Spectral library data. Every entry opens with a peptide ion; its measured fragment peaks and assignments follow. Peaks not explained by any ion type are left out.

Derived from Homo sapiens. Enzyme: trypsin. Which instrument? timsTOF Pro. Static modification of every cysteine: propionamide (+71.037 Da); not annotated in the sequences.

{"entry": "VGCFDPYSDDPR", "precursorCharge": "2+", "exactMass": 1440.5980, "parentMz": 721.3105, "MZ": [272.1724,303.1488,331.1446,437.1491,494.1718,578.2103,589.2590,593.2397,752.3186,849.3734,964.4000,1111.4662,1170.4382,1342.5303], "y": [434,55,168,128,156,201,159,176,101,999,360,208,89,55], "label": ["y2","a3","b3","int CFD","int GCFD","int PYSDD","y5","b5","y6","y7","y8","y9","b10","y11"]}
Posterior probability: 99%

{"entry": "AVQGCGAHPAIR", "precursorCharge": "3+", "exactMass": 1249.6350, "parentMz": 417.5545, "MZ": [359.2427,361.2125,439.2682,456.2935,476.7439,532.2649,593.3514,664.3900,721.4113,895.4572], "y": [141,108,134,999,118,154,317,168,207,123], "label": ["y3","y7(2+)","y4-17","y4","y9(2+)","y10-17(2+)","y5","y6","y7","y8"]}
Posterior probability: 99%

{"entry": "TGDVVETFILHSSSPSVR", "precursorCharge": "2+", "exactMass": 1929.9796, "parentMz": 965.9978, "MZ": [274.1062,373.1746,458.2704,472.2415,545.3092,719.3682,728.3561,730.3847,779.9187,829.4580,856.4226,969.5079,1082.5912,1330.7196,1459.7408], "y": [251,409,251,280,173,733,276,196,172,235,999,725,193,227,208], "label": ["b3","b4","y4","b5","y5","y7","b14-18(2+)","y13(2+)","y14(2+)","y15(2+)","y8","y9","y10","y12","y13"]}
Posterior probability: 99%

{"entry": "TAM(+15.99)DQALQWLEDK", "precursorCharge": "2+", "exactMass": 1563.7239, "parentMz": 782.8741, "MZ": [262.1393,504.2685,563.2131,570.2513,616.2390,634.2523,690.3419,696.8280,729.3275,750.8709,751.3722,773.8663,818.4026,931.4867,1002.5257,1130.5786,1245.6086], "y": [242,700,234,261,395,256,999,660,232,229,240,303,640,588,632,303,409], "label": ["y2","y4","b5","b6-64","b6-18","b6","y5","y11(2+)","b7-18","precursor-64(2+)","precursor-64(2+)+i","precursor-18(2+)","y6","y7","y8","y9","y10"]}
Posterior probability: 99%